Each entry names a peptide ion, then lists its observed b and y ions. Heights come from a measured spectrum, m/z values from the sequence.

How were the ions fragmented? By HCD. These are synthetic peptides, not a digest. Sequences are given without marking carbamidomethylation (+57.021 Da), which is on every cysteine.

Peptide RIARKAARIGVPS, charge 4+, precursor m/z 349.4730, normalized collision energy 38
203.103	335 y2
249.169	154 b4(2+)
270.192	55 b2
308.539	694 b8(3+)
313.216	44 b5(2+)
341.230	107 b3
346.233	107 b9(3+)
348.735	22 b6(2+)
365.240	999 b10(3+)
384.254	107 b7(2+)
398.263	25 b11(3+)
462.304	59 b8(2+)
497.331	76 b4
518.846	48 b9(2+)
547.357	312 b10(2+)
767.500	20 b7

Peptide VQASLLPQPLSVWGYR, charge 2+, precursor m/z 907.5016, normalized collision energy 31
175.119	18 y1
228.134	117 b2
299.171	56 b3
338.182	6 y2
386.203	30 b4
395.204	22 y3
489.264	7 y8(2+)
499.287	47 b5
581.283	35 y4
601.819	16 y10(2+)
612.372	38 b6
658.362	8 y11(2+)
680.352	14 y5
767.383	28 y6
837.483	2 b8
880.468	2 y7
977.520	157 y8
1105.579	21 y9
1202.632	999 y10
1315.716	123 y11
1428.800	25 y12
1515.832	23 y13
1586.869	33 y14

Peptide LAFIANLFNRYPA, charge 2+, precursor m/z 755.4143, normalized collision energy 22
185.128	70 b2
187.108	999 y2
332.197	263 b3
350.171	128 y3
445.281	120 b4
497.759	2 y8(2+)
506.272	95 y4
516.318	98 b5
533.277	4 y9(2+)
580.832	533 b10(2+)
589.819	23 y10(2+)
620.315	138 y5
630.361	56 b6
662.364	151 b11(2+)
663.354	87 y11(2+)
698.872	6 y12(2+)
710.890	37 b12(2+)
743.445	89 b7
767.383	272 y6
880.468	75 y7
890.513	26 b8
994.510	189 y8
1004.556	16 b9
1065.548	206 y9
1160.657	96 b10
1178.632	53 y10
1323.721	435 b11
1325.700	19 y11
1396.737	3 y12

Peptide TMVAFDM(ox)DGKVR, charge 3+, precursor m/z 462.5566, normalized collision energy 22
175.119	11 y1
233.095	212 b2
332.164	54 b3
361.187	23 y6(2+)
418.700	33 y7(2+)
459.304	8 y4
492.234	181 y8(2+)
527.753	473 y9(2+)
574.331	7 y5
577.287	999 y10(2+)
642.807	59 y11(2+)
721.366	25 y6
836.393	22 y7
983.461	7 y8